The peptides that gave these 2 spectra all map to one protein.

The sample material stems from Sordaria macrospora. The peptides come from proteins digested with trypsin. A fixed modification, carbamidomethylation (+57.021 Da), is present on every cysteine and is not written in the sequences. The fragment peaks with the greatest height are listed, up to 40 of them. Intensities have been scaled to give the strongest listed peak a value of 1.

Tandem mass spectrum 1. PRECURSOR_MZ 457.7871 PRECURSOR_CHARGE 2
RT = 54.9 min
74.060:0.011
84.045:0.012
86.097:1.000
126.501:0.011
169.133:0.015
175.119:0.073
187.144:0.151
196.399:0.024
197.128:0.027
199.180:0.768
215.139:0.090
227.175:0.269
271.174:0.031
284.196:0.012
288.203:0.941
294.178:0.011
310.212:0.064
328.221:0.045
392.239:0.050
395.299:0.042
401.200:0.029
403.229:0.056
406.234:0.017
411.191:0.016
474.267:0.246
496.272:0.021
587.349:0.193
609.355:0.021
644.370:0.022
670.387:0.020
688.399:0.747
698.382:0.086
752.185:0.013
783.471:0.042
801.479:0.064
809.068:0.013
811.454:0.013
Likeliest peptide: LLTLADIR (prob. 99%)
Explained peaks: 175.119 (y1), 288.203 (y2), 403.229 (y3), 474.267 (y4), 587.349 (y5), 294.178 (y5^2), 688.399 (y6), 801.479 (y7), 227.175 (b2), 328.221 (b3), 271.174 (y2-17), 670.387 (y6-18), 783.471 (y7-18), 392.239 (y7-18^2), 310.212 (b3-18), 609.355 (b6-18), 199.180 (a2), 187.144 (internal LT-28), 197.128 (internal LT-18), 215.139 (internal LT), 401.200 (internal TLAD), 74.060 (imm T), 86.097 (imm L/I)

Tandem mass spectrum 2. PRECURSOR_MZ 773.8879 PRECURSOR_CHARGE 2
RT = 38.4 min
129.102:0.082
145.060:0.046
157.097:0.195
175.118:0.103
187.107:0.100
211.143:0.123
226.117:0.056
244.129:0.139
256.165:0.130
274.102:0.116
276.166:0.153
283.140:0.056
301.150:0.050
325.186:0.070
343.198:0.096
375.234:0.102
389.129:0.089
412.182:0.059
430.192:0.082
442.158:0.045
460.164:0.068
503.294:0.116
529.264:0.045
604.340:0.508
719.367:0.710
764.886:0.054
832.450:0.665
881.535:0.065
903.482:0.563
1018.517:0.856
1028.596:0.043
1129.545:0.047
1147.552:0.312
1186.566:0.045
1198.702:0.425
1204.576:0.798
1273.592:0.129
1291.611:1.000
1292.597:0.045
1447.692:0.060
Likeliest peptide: VGVSGEDALDTQVTR (prob. 99%)
Explained peaks: 175.118 (y1), 276.166 (y2), 375.234 (y3), 503.294 (y4), 604.340 (y5), 719.367 (y6), 832.450 (y7), 903.482 (y8), 1018.517 (y9), 1147.552 (y10), 1204.576 (y11), 1291.611 (y12), 1447.692 (y14), 157.097 (b2), 256.165 (b3), 343.198 (b4), 529.264 (b6), 1129.545 (y10-18), 1186.566 (y11-18), 1273.592 (y12-18), 325.186 (b4-18), 129.102 (a2), 764.886 (p-18^2), 145.060 (internal SG), 187.107 (internal VS), 226.117 (internal GVS-18), 244.129 (internal GVS), 274.102 (internal SGE), 301.150 (internal GVSG), 389.129 (internal SGED)

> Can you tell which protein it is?
Nucleoporin NUP120 (SMACR_04276, A0A8S8ZYE1).

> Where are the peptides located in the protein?
VGVSGEDALDTQVTR (1072-1086), LLTLADIR (1214-1221).

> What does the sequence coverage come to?
Covered: 23 of 1255 residues = 2%.